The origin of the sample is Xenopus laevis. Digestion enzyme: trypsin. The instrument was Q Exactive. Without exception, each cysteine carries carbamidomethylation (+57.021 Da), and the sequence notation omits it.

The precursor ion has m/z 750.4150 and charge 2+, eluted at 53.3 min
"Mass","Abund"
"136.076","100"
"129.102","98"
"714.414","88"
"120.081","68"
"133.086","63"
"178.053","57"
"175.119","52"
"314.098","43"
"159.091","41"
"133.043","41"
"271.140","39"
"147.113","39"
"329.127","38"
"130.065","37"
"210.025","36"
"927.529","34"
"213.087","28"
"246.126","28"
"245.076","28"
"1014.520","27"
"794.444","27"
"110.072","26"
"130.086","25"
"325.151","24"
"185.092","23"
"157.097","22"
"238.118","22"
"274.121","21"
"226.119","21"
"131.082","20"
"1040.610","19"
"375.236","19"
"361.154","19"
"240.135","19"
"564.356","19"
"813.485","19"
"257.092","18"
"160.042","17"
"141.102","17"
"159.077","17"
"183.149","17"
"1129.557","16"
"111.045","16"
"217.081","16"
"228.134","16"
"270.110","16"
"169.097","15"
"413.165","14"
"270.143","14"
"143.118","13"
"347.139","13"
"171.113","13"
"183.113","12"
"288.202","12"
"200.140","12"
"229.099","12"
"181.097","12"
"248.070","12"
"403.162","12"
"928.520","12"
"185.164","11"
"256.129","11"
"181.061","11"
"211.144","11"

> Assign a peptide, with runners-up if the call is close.
VSCLLNVPIESLR (prob. 0.99)

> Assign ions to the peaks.
133.04: imm. C(cam), 169.10: b2-H2O, 175.12: y1, 288.20: y2, 329.13: b3-H2O, 347.14: b3, 375.24: y3, 714.41: y6, 813.49: y7, 927.53: y8, 1040.61: y9